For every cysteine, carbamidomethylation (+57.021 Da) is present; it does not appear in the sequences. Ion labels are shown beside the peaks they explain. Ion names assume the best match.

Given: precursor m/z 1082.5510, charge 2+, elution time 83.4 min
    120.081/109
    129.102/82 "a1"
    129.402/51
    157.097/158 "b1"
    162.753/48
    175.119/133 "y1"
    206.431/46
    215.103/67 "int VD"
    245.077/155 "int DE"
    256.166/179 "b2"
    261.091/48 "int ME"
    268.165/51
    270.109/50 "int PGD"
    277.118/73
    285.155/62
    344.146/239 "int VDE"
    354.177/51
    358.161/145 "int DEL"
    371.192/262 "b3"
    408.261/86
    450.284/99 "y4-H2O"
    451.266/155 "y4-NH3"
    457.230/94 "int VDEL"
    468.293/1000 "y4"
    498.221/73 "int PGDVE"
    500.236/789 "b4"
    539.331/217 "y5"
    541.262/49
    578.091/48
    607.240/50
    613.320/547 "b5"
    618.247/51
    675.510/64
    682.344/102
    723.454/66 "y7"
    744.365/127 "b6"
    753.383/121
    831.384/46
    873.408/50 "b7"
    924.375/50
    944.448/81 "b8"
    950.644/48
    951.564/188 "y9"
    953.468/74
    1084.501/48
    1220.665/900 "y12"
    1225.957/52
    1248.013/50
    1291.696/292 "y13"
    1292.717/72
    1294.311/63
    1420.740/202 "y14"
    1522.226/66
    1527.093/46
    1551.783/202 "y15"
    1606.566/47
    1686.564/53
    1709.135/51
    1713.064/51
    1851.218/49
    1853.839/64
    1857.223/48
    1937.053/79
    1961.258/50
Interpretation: [+43.0058]-LVDELMEAPGDVEALAPPVR (near certain, 99%)
PTMs: carbamylation on the N-terminus
Chemical formula: C94H154N24O32S
Mass error: -0.3 ppm
Bonds covered: 13 of 19
From protein: Adhesion G protein-coupled receptor E5 (ADGRE5, P48960)
Residues: 304-323
Protein's organism: Homo sapiens
Observed mass: 2163.087 Da

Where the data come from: Species sampled: Homo sapiens. Sample conditions: clinical group: histologically normal; time: adult; material: monocytes; extract: basic reversed-phase peptide fractionation; method: basic reversed-phase fractionation, LTQ Orbitrap Elite; fraction: 10. Enzyme: trypsin. Precursor fragmentation: HCD.